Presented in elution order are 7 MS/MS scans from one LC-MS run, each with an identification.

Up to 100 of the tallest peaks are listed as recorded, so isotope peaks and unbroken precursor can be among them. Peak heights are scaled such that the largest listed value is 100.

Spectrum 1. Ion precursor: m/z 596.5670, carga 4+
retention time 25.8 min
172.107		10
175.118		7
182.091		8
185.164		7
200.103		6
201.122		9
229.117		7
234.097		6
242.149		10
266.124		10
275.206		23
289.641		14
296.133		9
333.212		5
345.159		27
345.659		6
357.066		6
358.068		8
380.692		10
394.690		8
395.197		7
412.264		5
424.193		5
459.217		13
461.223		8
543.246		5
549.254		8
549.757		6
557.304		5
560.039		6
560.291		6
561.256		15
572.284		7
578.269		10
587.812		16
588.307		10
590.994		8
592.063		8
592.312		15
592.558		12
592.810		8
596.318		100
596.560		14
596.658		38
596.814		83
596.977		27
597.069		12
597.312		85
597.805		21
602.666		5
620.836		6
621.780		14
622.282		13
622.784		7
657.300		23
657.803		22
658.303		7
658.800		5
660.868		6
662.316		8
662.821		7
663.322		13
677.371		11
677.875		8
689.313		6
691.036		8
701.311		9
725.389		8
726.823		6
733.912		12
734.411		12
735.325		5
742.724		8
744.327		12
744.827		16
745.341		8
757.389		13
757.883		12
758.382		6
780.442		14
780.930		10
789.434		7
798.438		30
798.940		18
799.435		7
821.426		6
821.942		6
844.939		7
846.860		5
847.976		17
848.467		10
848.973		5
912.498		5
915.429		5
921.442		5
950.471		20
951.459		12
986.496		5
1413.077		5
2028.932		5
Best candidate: GTHQHQVELIERDEVSLHKK (prob. 0.99)
Annotated peaks:
mz,ion
275.206,y2
296.133,b3
345.159,b6^2
345.659,b6^2 13C
394.690,b7^2
412.264,y3
424.193,b4
459.217,b8^2
543.246,b5-18
561.256,b5
592.063,parent-18^4
592.312,parent-17^4
592.558,parent-17^4 13C
592.810,parent-17^4 13C2
620.836,y10^2
677.371,y11^2
677.875,y11^2 13C
689.313,b6
733.912,y12^2
734.411,y12^2 13C
789.434,y13-18^2
798.438,y13^2
798.940,y13^2 13C
799.435,y13^2 13C2
847.976,y14^2
921.442,b16-17^2
986.496,b17^2

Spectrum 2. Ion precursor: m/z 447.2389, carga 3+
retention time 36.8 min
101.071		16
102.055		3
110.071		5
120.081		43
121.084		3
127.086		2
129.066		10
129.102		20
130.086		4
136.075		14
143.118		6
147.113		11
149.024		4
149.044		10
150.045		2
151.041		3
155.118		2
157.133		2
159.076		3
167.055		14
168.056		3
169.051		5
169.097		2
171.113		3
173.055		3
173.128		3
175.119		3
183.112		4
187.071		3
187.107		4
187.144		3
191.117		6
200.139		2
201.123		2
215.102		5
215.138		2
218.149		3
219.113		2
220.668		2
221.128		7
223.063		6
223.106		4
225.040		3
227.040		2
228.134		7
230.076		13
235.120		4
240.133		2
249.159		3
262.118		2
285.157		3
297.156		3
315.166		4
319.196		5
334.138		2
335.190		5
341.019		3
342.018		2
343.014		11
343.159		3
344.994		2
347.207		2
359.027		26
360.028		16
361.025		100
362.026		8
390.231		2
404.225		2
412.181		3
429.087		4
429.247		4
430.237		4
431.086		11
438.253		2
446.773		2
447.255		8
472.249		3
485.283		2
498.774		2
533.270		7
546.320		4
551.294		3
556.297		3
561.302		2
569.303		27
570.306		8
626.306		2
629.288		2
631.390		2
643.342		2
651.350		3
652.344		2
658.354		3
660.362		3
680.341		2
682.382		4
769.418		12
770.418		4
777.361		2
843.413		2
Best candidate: KAFGEFNVQTAK (prob. 0.99)
Annotated peaks:
mz,ion
101.071,Q immonium
102.055,E immonium
120.081,F immonium
121.084,F immonium 13C
129.102,y1-18
130.086,y1-17
147.113,y1
183.112,b2-17
200.139,b2
201.123,y2-17
218.149,y2
319.196,y3
347.207,b3
404.225,b4
429.247,y4-18
533.270,b5
546.320,y5
643.342,y6-17
652.344,a6
660.362,y6
680.341,b6
777.361,b7-17

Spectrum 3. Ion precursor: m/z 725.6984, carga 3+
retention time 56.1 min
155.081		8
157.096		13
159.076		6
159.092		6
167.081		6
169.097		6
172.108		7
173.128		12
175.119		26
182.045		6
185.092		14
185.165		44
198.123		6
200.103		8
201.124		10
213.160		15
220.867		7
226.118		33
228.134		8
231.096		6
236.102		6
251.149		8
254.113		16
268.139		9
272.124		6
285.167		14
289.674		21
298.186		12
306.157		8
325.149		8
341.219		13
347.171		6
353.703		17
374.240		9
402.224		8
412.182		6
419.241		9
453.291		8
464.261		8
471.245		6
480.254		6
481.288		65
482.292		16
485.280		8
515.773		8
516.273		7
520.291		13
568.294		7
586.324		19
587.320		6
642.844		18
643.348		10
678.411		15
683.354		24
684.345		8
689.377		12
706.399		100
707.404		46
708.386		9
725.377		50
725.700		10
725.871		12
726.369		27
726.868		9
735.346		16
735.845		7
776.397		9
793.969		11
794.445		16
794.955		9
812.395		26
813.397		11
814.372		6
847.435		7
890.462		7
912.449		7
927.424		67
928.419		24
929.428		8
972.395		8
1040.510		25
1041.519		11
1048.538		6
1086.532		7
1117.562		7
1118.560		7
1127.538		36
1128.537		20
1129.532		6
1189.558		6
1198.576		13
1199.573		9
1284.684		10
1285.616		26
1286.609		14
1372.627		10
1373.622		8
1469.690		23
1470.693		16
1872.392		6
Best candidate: QRPVPQPSSASLDEYTLMR (prob. 0.99)
Annotated peaks:
mz,ion
157.096,int(PS-28)
159.076,int(SA)
167.081,int(PS-18)
173.128,int(SL-28)
175.119,y1
185.092,int(PS)
198.123,int(PQ-28)
201.124,int(SL)
226.118,int(PQ)
254.113,int(PSS-18)
268.139,b2-17
272.124,int(PSS)
285.167,b2
289.674,b5^2
306.157,y2
353.703,b6^2
402.224,b7^2
419.241,y3
453.291,a4
464.261,b4-17
480.254,b9-18^2
481.288,b4
482.292,b4 13C
515.773,b10-18^2
516.273,b10-18^2 13C
520.291,y4
568.294,b11^2
683.354,y5
689.377,b6-17
706.399,b6
707.404,b6 13C
725.700,parent^3
735.346,y13^2
735.845,y13^2 13C
812.395,y6
813.397,y6 13C
927.424,y7
928.419,y7 13C
929.428,y7 13C2
1040.510,y8
1041.519,y8 13C
1048.538,b10
1117.562,b11-18
1118.560,b11-18 13C
1127.538,y9
1128.537,y9 13C
1129.532,y9 13C2
1198.576,y10
1199.573,y10 13C
1285.616,y11
1286.609,y11 13C
1372.627,y12
1373.622,y12 13C
1469.690,y13
1470.693,y13 13C

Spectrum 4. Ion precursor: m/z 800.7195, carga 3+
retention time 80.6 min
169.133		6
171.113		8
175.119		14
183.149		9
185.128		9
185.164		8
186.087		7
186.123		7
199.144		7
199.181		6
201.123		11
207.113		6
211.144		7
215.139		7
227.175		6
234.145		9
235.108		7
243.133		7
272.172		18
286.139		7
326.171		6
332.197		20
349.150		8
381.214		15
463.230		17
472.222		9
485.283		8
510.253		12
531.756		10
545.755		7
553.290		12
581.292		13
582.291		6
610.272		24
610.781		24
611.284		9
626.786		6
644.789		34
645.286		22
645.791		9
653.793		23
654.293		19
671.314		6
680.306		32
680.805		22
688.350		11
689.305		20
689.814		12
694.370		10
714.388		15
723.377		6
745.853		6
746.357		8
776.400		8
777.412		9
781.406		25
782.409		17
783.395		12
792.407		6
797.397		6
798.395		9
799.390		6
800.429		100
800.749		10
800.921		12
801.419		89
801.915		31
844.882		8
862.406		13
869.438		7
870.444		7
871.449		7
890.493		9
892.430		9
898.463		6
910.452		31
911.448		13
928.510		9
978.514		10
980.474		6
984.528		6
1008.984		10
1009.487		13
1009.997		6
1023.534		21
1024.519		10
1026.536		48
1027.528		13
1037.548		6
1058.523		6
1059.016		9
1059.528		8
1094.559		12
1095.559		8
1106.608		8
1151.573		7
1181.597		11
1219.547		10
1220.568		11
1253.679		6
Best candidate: [Gln->pyro-Glu]-QQIQHHSTFESALESLAEFSK (prob. 0.99)
Annotated peaks:
mz,ion
234.145,y2
381.214,y3
463.230,b4-18
472.222,b8^2
510.253,y4
545.755,b9^2
581.292,y5
582.291,y5 13C
610.272,b10^2
644.789,b11-18^2
645.286,b11-18^2 13C
645.791,b11-18^2 13C2
653.793,b11^2
654.293,b11^2 13C
680.306,b12-18^2
680.805,b12-18^2 13C
689.305,b12^2
694.370,y6
745.853,b13^2
746.357,b13^2 13C
781.406,y7
782.409,y7 13C
844.882,b15-18^2
892.430,y8-18
910.452,y8
911.448,y8 13C
1023.534,y9
1094.559,y10
1095.559,y10 13C
1181.597,y11
1219.547,b10

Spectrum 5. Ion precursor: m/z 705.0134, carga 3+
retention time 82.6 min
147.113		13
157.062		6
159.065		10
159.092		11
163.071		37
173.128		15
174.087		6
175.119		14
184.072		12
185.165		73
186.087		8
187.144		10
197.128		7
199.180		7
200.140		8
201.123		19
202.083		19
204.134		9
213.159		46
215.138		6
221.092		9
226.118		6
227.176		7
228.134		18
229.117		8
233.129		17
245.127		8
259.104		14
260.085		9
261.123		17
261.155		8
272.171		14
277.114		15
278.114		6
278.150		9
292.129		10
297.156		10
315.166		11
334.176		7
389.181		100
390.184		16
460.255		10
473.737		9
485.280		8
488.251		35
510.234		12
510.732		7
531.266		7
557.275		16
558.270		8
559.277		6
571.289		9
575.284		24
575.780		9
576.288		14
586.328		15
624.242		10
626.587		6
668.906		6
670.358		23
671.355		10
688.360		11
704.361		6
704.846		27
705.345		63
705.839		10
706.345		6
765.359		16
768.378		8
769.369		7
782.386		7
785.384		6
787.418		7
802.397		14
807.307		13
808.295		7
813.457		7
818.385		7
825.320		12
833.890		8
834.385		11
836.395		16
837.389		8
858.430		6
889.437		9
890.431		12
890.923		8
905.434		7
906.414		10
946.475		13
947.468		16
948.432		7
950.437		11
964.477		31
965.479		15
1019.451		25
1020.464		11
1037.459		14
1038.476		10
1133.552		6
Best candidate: YGIICM[Oxidation]EDLIHEIYTVGK (prob. 0.90)
Annotated peaks:
mz,ion
147.113,y1
204.134,y2
221.092,b2
334.176,b3
782.386,y13^2
833.890,y14^2
834.385,y14^2 13C
890.431,y15^2

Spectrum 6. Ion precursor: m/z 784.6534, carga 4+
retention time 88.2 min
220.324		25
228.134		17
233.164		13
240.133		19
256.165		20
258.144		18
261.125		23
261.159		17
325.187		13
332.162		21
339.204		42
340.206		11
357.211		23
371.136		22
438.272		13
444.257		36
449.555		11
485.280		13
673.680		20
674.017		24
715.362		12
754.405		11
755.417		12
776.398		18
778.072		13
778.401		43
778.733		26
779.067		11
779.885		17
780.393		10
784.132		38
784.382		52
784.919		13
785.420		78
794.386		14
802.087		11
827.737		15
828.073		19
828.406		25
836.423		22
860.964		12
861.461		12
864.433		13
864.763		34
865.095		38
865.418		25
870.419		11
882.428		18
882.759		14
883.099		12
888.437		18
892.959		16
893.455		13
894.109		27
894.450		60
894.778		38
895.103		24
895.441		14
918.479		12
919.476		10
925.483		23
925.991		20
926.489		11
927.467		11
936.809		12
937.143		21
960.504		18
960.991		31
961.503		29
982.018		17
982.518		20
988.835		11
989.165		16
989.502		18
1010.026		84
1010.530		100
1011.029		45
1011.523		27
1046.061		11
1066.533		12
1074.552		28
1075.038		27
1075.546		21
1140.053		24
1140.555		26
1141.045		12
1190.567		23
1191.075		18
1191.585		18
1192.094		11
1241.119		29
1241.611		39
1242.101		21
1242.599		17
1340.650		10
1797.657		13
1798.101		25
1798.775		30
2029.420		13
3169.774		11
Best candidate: VGVTVAQTTMEPHLLEACVRDVLNDTAPR (prob. 0.99)
Annotated peaks:
mz,ion
240.133,int(GVT-18)
256.165,b3
258.144,int(GVT)
339.204,b4-18
340.206,b4-18 13C
357.211,b4
438.272,b5-18
444.257,y4
673.680,y18^3
674.017,y18^3 13C
715.362,y13^2
779.885,y14^2
780.393,y14^2 13C
827.737,y22^3
828.073,y22^3 13C
828.406,y22^3 13C2
836.423,y15^2
870.419,y23^3
892.959,y16^2
893.455,y16^2 13C
894.109,y24^3
894.450,y24^3 13C
894.778,y24^3 13C2
1010.026,y18^2
1010.530,y18^2 13C
1011.029,y18^2 13C2
1011.523,y18^2 13C3
1074.552,y19^2
1140.053,y20^2
1140.555,y20^2 13C
1190.567,y21^2
1191.075,y21^2 13C
1191.585,y21^2 13C2
1192.094,y21^2 13C3
1241.119,y22^2
1241.611,y22^2 13C
1340.650,y24^2

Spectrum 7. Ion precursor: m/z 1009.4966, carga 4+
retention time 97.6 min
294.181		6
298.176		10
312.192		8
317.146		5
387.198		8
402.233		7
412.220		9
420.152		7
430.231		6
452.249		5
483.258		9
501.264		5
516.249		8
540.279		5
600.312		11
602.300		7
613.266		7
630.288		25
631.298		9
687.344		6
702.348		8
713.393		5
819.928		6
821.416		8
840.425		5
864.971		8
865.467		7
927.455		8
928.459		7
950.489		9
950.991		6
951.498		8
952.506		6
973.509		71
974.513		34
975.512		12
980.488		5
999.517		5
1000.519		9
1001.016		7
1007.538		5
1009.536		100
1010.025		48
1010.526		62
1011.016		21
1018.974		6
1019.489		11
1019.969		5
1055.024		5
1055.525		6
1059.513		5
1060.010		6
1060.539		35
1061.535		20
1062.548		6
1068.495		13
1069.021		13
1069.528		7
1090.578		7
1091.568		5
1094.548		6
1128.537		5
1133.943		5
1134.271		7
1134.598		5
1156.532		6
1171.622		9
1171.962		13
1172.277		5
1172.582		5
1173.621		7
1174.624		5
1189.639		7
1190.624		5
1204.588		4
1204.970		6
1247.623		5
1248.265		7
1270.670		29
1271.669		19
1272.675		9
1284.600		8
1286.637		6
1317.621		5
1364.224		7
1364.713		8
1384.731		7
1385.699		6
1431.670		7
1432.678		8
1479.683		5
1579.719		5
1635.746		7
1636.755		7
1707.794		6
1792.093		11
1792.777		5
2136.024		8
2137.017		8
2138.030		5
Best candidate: TTGGLAGFFGAGGAGYSHADLAGVPLTGM[Oxidation]NPLSPYLNVDPR (prob. 0.90)
Annotated peaks:
mz,ion
294.181,int(PLT-18)
298.176,int(PLS)
312.192,int(PLT)
317.146,b4
387.198,y3
402.233,a5
412.220,b5-18
420.152,int(TGM[Oxidation]N)
430.231,b5
483.258,b6-18
501.264,b6
516.249,int(PLTGM[Oxidation])
540.279,b7-18
600.312,y5
630.288,int(PLTGM[Oxidation]N)
631.298,int(PLTGM[Oxidation]N) 13C
687.344,b8-18
702.348,int(PYLNVD)
713.393,y6
950.489,y17^2
950.991,y17^2 13C
951.498,y17^2 13C2
973.509,y8
974.513,y8 13C
975.512,y8 13C2
980.488,b11
1018.974,b23^2
1019.489,b12-18
1055.024,y20-18^2
1055.525,y20-18^2 13C
1059.513,b24-18^2
1060.010,b24-18^2 13C
1060.539,y9
1061.535,y9 13C
1062.548,y9 13C2
1068.495,b24^2
1094.548,b13
1173.621,y10
1174.624,y10 13C
1204.588,b15-18
1270.670,y11
1271.669,y11 13C
1272.675,y11 13C2
1384.731,y12
1431.670,b31^2
1479.683,b32-17^2
2136.024,b24
2137.017,b24 13C
2138.030,b24 13C2

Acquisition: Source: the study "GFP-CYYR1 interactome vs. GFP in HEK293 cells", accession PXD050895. This one is from Homo sapiens. The study asks which proteins interact with the previously uncharacterised protein CYYR1. HEK293 cells were transfected with GFP-CYYR1 or GFP alone, and lysates were purified on GFP-Trap resin and compared by label-free quantitative proteomics, with five biological replicates per condition. The protease used was trypsin. Fragmentation was carried out by HCD, with Q Exactive HF-X as the instrument.